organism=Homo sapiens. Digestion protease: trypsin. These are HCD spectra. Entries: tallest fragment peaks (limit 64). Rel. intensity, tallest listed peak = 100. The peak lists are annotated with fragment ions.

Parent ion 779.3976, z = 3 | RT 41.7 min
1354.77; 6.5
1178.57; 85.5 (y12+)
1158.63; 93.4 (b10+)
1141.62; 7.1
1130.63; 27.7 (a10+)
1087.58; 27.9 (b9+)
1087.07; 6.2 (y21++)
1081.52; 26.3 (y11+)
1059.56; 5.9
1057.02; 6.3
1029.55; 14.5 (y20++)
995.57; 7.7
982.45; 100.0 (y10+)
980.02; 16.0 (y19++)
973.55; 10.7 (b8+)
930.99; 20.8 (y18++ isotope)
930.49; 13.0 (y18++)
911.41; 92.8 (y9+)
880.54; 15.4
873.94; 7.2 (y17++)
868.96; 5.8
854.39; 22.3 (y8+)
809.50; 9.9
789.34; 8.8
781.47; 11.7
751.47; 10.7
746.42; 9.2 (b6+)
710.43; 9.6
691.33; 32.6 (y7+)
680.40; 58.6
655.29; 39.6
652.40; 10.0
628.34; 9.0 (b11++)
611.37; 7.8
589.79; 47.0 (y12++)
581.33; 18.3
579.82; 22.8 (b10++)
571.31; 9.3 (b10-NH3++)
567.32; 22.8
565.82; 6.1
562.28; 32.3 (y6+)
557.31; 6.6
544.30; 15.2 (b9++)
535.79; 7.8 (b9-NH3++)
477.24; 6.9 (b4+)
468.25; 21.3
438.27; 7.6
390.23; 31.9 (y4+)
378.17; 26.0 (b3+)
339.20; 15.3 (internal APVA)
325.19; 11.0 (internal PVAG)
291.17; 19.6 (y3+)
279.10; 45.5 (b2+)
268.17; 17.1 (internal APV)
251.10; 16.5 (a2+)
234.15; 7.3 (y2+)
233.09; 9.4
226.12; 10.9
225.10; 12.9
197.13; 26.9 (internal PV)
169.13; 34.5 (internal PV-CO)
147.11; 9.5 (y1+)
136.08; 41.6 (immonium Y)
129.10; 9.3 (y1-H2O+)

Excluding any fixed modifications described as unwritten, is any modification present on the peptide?
No modification to report.

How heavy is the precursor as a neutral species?
Result 2335.171 Da; calc: (m/z − 1.00728) × 3.

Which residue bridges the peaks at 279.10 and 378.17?
Taking the difference yields 99.07, in agreement with valine (V), residue mass 99.07.

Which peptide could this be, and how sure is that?
YDVVIRLNNAPVAGYEGDVGSK
P(correct): 0.99

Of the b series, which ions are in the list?
b2, b3, b4, b6, b8, b9, b10 and b11.

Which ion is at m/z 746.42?
m/z 746.42 represents b6+, namely the first 6 residues (YDVVIR), charge 1+.

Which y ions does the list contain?
y1, y2, y3, y4, y6, y7, y8, y9, y10, y11, y12, y17, y18, y19, y20 and y21.